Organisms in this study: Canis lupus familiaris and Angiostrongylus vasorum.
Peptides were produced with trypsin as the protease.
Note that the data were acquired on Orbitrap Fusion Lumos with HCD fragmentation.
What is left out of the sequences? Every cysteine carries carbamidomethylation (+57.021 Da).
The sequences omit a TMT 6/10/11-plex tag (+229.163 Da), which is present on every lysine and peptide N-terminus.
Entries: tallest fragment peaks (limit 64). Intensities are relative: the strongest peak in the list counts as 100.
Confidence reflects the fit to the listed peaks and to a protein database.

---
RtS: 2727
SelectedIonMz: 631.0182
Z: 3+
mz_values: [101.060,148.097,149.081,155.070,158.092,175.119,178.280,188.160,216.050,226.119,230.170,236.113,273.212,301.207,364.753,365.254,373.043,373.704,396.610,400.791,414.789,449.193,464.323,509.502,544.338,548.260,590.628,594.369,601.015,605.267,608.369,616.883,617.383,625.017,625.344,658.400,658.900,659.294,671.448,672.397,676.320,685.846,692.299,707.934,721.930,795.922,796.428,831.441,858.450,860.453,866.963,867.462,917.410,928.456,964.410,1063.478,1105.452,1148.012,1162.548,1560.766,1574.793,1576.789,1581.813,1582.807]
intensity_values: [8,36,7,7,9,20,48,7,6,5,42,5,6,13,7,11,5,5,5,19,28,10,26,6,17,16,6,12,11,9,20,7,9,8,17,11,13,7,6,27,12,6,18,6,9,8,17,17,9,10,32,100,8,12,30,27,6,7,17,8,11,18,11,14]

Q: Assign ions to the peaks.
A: y1+ at 175.119; y4+ at 449.193; y5+ at 548.260; y6+ at 676.320; y8+ at 964.410; y9+ at 1063.478; y10+ at 1162.548; y12++ at 795.922; b1+ at 301.207; b3++ at 365.254; b4++ at 414.789; b5++ at 464.323; b6++ at 544.338; b7++ at 608.369; b8++ at 672.397; b9++ at 721.930; y1-NH3+ at 158.092; y6-NH3+ at 659.294; a1+ at 273.212; precursor-H2O+++ at 625.017; precursor-NH3+++ at 625.344; cleaved tag at 230.170

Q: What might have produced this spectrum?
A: AAKVVCQQVGCGR [99%]

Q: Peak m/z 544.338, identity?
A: At m/z 544.338: b6++, corresponding to the first 6 residues (AAKVVC), charge 2+.

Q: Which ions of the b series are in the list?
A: b1, b3, b4, b5, b6, b7, b8 and b9.